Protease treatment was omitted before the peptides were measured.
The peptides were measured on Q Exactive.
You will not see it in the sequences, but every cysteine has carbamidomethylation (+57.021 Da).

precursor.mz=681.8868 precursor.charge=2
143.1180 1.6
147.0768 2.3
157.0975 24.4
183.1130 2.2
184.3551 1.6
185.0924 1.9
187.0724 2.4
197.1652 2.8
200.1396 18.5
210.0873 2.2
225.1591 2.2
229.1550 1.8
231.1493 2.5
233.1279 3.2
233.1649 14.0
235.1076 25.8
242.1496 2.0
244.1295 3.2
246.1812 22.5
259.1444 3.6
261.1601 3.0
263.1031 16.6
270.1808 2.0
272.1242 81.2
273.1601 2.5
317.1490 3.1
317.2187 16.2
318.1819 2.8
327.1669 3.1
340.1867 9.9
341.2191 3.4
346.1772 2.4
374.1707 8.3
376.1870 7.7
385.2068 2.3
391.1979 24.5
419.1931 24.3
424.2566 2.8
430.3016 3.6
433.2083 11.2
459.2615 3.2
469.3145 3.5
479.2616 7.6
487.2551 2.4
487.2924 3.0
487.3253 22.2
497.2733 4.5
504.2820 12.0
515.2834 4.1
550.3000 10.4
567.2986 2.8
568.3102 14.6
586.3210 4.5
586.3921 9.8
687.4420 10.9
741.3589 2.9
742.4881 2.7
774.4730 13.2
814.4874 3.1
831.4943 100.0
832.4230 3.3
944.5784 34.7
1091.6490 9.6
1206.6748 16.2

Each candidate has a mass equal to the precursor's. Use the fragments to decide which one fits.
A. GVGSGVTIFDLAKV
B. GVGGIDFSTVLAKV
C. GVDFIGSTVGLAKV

The peptide is GVDFIGSTVGLAKV (C). b and y ion matches: 5 for A, 5 for B and 14 for C.

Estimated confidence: firm, 99%
Peak annotations:
b2+ 157.10
internal AK 200.14
y2-NH3+ 229.16
internal FI-CO 233.16
internal DF-CO 235.11
internal GLA 242.15
a3+ 244.13
y2+ 246.18
internal FI 261.16
internal DF 263.10
internal VGL 270.18
b3+ 272.12
y3+ 317.22
internal FIG 318.18
internal VGLA 341.22
internal DFI 376.19
a4+ 391.20
b4+ 419.19
y4+ 430.30
internal DFIG 433.21
y5+ 487.33
y6+ 586.39
y7+ 687.44
y8+ 774.47
y9+ 831.49
y10+ 944.58
y11+ 1091.65
y12+ 1206.67